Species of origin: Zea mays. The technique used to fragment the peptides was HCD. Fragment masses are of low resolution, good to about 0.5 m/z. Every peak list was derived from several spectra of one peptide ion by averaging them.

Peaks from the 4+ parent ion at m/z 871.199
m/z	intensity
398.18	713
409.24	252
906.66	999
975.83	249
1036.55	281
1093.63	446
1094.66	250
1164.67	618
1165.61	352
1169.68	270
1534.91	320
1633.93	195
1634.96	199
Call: GYGGTAAPPDVASYSAFHVVGDVVALLDALGIHNK (60%); or another sequence or form (40%)
Assignments:
398.18,y3
1036.55,y20-NH3^2
1093.63,y10
1094.66,y10 isotope
1164.67,y11
1165.61,y11 isotope
1169.68,y22^2
1534.91,y15
1633.93,y16
1634.96,y16 isotope